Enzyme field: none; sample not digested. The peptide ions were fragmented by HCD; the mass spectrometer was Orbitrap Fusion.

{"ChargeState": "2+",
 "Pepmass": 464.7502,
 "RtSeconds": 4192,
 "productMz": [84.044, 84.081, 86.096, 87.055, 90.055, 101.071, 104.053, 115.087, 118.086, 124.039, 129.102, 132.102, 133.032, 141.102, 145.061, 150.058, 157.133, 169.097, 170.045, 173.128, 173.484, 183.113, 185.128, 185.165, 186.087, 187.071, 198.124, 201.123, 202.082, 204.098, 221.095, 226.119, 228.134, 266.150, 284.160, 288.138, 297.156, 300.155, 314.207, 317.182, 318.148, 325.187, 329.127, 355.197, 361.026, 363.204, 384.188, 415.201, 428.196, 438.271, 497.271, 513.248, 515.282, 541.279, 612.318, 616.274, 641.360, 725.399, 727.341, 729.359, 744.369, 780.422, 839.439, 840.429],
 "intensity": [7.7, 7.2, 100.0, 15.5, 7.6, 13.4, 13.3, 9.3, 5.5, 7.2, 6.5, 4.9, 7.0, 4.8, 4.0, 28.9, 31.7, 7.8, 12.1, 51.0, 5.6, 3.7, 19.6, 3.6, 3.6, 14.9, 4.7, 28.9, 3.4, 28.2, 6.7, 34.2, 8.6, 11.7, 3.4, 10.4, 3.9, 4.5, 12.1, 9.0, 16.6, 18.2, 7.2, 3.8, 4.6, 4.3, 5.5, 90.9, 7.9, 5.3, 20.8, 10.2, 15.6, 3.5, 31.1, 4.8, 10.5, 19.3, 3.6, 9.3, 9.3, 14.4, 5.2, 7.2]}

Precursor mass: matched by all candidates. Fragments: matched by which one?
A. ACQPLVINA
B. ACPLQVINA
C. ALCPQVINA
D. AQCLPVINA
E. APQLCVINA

Candidate C, ALCPQVINA.

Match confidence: 0.99
Peak assignments:
84.044  Q-NH3 immonium
86.096  L/I immonium
87.055  N immonium
90.055  y1+
101.071  Q immonium
157.133  a2+
185.128  b2+
186.087  y2-H2O+
187.071  y2-NH3+
204.098  y2+
288.138  b3+
300.155  y3-NH3+
317.182  y3+
325.187  int PQV
329.127  int CPQ
428.196  int CPQV
438.271  int PQVI
513.248  b5+
612.318  b6+
641.360  y6+
725.399  b7+
727.341  y7-NH3+
744.369  y7+
839.439  b8+
840.429  y8-NH3+
Probable co-eluting peptide: SLISNPPAM (2+, m/z 465.24): y1+ 150.058, b2+ 201.123, y2+ 221.095, b3+ 314.207, y3+ 318.148, y4+ 415.201, b5+ 515.282, y6+ 616.274, y7+ 729.359, b8+ 780.422